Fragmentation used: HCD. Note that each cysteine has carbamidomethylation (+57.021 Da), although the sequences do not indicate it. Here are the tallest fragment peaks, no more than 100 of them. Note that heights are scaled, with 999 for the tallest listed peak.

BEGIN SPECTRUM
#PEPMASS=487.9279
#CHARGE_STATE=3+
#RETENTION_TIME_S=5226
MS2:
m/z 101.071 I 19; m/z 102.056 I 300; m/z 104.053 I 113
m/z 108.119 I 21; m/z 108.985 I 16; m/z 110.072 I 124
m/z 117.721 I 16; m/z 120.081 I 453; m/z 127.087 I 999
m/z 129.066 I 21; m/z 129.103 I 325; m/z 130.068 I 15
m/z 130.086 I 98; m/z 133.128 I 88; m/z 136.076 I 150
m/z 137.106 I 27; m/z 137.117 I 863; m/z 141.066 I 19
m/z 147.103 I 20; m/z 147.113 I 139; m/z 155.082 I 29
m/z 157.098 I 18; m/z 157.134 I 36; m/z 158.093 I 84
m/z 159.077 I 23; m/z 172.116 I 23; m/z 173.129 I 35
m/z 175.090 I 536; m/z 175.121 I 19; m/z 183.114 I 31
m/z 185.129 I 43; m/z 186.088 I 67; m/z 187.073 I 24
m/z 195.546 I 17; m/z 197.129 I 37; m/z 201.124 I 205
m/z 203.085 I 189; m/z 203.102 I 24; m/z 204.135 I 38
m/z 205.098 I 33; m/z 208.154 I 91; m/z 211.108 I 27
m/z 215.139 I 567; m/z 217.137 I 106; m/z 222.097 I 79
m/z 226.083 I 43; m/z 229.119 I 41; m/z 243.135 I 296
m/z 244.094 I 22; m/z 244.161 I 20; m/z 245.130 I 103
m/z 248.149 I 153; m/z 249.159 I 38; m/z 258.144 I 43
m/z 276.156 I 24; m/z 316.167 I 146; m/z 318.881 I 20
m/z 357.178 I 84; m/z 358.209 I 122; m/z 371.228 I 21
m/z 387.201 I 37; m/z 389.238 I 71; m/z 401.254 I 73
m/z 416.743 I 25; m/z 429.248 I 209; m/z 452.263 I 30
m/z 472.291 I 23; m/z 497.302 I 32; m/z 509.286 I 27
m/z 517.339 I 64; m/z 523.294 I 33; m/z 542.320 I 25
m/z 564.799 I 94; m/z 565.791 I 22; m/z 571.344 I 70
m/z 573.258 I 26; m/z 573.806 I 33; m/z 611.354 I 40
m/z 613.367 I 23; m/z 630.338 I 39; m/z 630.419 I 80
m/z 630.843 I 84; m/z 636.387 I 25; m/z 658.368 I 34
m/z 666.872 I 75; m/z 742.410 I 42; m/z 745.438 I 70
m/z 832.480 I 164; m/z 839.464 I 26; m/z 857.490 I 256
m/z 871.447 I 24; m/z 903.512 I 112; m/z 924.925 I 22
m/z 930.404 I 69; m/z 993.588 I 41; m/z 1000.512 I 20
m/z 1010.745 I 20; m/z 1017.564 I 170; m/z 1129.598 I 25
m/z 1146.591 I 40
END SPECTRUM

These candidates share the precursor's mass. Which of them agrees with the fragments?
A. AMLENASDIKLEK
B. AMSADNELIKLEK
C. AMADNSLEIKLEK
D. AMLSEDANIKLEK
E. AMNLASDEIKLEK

Answer: A

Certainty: near certain
Peak identities: y1+ (147.113); y2+ (276.156); y3+ (389.238); y4+ (517.339); y5+ (630.419); y6+ (745.438); y7+ (832.480); y7++ (416.743); y8+ (903.512); y8++ (452.263); y9+ (1017.564); y9++ (509.286); y10+ (1146.591); y10++ (573.806); y11++ (630.338); b2+ (203.085); b3+ (316.167); y1-H2O+ (129.103); y1-NH3+ (130.086); y2-H2O+ (258.144); y2-NH3++ (130.068); y3-H2O+ (371.228); y9-NH3+ (1000.512); y10-H2O++ (564.799); a2+ (175.090); LEN internal (357.178); immonium E (102.056); immonium M (104.053)